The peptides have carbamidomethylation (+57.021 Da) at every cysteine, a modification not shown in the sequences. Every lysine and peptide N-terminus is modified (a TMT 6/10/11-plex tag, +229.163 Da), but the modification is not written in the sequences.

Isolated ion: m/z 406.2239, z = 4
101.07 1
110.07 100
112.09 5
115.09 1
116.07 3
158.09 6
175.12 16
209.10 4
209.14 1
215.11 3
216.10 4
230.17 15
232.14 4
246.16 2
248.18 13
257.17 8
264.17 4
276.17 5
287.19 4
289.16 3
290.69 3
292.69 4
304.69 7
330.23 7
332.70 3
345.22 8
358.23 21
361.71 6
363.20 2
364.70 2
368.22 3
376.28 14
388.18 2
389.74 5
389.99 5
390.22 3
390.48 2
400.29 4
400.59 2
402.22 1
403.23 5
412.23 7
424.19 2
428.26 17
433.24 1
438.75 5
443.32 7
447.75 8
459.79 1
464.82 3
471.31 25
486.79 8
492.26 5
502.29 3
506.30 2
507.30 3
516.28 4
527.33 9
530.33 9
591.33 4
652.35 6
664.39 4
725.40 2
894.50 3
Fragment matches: 110.07 [immonium H] | 112.09 [immonium R-NH3] | 158.09 [y1-NH3] | 175.12 [y1] | 209.10 [int. AH] | 215.11 [y2-NH3] | 216.10 [int. NT] | 230.17 [cleaved tag] | 232.14 [y2] | 287.19 [b1] | 304.69 [b4++] | 330.23 [a2] | 332.70 [y6-CH4SO++] | 345.22 [y3] | 358.23 [b2] | 361.71 [b5++] | 364.70 [y6++] | 390.22 [precursor-CH4SO++++] | 390.48 [precursor-CH4SO++++ 13C] | 403.23 [b6-H2O++] | 412.23 [b6++] | 424.19 [int. HNTA] | 428.26 [y4-CH4SO] | 438.75 [b7-H2O++] | 443.32 [a3] | 447.75 [b7++] | 471.31 [b3] | 492.26 [y4] | 516.28 [b8++] | 527.33 [y5-CH4SO] | 591.33 [y5] | 664.39 [y6-CH4SO] | 894.50 [b7]
Best hit: GALHNTAHVM[Oxidation]LGR
Probability correct: 99%
Calculated mass: 1620.8721 Da; Precursor error: -3.5 ppm; Explained intensity: 72%; Cleavages seen: 12 of 12

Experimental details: The material is from Eriocheir sinensis. Androgenic glands ground in liquid nitrogen, sonicated in lysis buffer, proteins digested; peptides likely fractionated and analysed by LC-MS/MS on a Q Exactive HF. The proteins had been digested by trypsin. The spectra come from Q Exactive HF, and fragmentation was by HCD.